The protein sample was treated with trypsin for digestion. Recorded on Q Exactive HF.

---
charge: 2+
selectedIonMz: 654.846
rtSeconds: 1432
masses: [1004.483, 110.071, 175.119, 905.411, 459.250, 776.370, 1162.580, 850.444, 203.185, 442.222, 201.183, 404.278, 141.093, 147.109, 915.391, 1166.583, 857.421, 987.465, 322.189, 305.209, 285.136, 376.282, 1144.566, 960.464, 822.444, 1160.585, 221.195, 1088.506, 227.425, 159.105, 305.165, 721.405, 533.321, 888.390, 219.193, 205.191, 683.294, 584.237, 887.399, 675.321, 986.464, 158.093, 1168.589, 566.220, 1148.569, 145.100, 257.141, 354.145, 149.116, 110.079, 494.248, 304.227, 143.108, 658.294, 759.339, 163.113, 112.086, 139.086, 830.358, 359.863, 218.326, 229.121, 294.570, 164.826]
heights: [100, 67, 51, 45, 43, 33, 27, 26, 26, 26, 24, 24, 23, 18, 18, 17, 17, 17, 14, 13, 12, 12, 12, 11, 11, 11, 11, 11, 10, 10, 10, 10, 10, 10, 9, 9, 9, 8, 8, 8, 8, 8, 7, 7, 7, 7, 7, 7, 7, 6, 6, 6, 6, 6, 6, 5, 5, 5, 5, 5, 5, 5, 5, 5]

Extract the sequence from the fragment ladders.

Precursor m/z 654.846 at 2+ works out to 1307.677 Da neutral mass.

y series (read from the C-terminus; start 19.018, water plus a proton):
y1 175.119: +156.101 = R
y2 322.189: +147.070 = F
y3 459.250: +137.061 = H
y5 675.321: +216.071 = a gap, perhaps D + T, or E + S
y6 776.370: +101.049 = T
y7 905.411: +129.041 = E
Spacing between the final y ion and MH+: 403.27 = V with the terminal +304.21

The b series is read from the N-terminus and starts from a proton (1.007):
b1 404.278: +403.271 = V with the terminal +304.21
b2 533.321: +129.043 = E
b4 721.405: +188.084 = a gap, perhaps S + T
b5 850.444: +129.039 = E
(MH+ - H2O) less the final b ion: 440.23 = unidentified residues

The complement of y 675.321 lies 87.03 from b 721.405: S

The assignment is (itraq8)-VETSEHFR, and calculation gives its mass as 1307.678 Da.

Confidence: almost certain
Identified fragments:
175.12  y1 +R
322.19  y2 +F
459.25  y3 +H
675.32  y5 +SE
776.37  y6 +T
905.41  y7 +E
404.28  b1 +(itraq8)-V
533.32  b2 +E
721.41  b4 +TS
850.44  b5 +E
494.25  b6^2 +H
158.09  y1-NH3
305.17  y2-NH3
442.22  y3-NH3
658.29  y5-NH3
759.34  y6-NH3
887.40  y7-H2O
888.39  y7-NH3
376.28  a1
257.14  internal HF-CO
285.14  internal HF
110.07  imm(H)
112.09  imm(R-NH3)